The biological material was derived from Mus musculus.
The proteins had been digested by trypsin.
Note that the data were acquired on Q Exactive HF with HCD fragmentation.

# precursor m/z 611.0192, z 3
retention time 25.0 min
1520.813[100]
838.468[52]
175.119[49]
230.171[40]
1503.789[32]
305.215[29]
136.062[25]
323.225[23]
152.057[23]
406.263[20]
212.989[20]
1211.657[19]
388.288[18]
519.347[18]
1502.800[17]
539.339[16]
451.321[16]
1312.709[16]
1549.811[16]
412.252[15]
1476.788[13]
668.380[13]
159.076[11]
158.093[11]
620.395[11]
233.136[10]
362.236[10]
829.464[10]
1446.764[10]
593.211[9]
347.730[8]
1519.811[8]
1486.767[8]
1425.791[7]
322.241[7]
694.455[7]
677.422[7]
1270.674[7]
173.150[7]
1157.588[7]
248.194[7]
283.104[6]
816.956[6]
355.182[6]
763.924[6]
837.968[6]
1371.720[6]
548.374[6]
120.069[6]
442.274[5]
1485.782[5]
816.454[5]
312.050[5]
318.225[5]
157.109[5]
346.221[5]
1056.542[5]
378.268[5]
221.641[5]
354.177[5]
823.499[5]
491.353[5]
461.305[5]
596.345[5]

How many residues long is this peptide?
11 residues long.

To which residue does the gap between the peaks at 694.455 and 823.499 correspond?
Here the gap is 129.044, a match for glutamate (E) with its residue mass of 129.043.

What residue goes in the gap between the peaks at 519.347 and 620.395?
Observed difference: 101.048. Matching residue: threonine (T). Residue mass: 101.048.

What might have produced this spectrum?
- (+304.21)-TLTGTTEESK(+304.21)R 99%

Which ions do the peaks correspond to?
157.109: y1-H2O
158.093: y1-NH3
175.119: y1
305.215: cleaved tag
347.730: y3 2+
378.268: a1
406.263: b1
412.252: y4 2+
491.353: a2
519.347: b2
620.395: b3
677.422: b4
694.455: y3
823.499: y4
1211.657: y8
1312.709: y9
1425.791: y10

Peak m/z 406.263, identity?
The peak at m/z 406.263 is the ion b1, which here means the first residue (T), charge 1+.

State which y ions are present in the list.
y1, y3, y4, y8, y9 and y10.

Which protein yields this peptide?
Collagen, type VI, alpha 3 (Col6a3, J3QQ16), residues 218 to 228.

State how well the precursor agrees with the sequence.
The calculated value is m/z 611.0187, and the resulting error is +0.8 ppm.